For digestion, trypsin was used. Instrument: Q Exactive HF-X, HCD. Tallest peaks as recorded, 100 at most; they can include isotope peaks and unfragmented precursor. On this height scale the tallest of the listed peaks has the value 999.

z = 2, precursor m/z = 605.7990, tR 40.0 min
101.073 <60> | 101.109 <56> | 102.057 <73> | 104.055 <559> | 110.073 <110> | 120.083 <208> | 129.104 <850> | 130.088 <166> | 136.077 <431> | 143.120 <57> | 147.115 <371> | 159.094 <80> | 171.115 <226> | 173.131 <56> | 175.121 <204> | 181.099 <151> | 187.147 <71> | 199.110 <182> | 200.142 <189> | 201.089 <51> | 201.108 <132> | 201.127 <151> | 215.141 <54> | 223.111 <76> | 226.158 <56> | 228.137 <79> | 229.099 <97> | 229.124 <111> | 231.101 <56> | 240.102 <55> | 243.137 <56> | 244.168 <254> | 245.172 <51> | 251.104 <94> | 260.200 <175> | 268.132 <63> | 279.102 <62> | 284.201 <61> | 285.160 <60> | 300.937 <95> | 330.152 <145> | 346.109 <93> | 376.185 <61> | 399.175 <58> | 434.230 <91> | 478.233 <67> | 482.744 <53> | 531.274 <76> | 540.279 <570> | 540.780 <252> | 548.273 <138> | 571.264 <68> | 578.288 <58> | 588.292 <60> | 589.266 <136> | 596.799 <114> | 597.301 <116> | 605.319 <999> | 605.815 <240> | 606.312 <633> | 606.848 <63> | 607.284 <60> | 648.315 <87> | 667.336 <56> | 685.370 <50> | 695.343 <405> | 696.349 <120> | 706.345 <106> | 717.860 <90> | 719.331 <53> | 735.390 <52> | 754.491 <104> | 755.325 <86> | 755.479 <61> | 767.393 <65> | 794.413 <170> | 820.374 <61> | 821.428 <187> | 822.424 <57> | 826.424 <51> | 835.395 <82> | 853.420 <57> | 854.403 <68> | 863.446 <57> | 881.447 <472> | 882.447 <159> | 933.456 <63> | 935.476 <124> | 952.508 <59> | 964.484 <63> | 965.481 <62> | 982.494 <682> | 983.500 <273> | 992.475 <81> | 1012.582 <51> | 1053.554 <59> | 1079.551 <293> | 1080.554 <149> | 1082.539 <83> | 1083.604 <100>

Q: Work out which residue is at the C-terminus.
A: Lysine (K)

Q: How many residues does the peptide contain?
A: It contains 11 residues.

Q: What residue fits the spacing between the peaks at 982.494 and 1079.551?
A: They sit 97.057 apart, and that matches proline (P) (residue mass 97.053).

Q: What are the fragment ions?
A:
- Imm-K, 101.109
- Imm-E, 102.057
- Imm-M, 104.055
- Imm-F, 120.083
- y1-H2O, 129.104
- y1-NH3, 130.088
- y1, 147.115
- a2, 201.108
- b3, 330.152
- b4-H2O, 399.175
- y4, 434.230
- y9-H2O++, 482.744
- y10-H2O++, 531.274
- y10++, 540.279
- y10++ isotope, 540.780
- y5, 548.273
- precursor-H2O++, 596.799
- precursor-H2O++ isotope, 597.301
- y6, 695.343
- y6 isotope, 696.349
- y7, 794.413
- y8, 881.447
- y8 isotope, 882.447
- y9-H2O, 964.484
- y9-H2O isotope, 965.481
- y9, 982.494
- y9 isotope, 983.500
- y10, 1079.551
- y10 isotope, 1080.554

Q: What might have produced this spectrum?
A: MPTSVFNGTEK
How sure: confident, 99%

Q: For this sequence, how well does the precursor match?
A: Compared with the calculated m/z (605.7923), the error amounts to +11.1 ppm.

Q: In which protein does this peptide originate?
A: 1,4-beta-N-acetylmuramidase (KII88_08815, A0AB35G1H0, Leuconostoc gelidum), residues 229 to 239 (other genes whose proteins hold it: 2).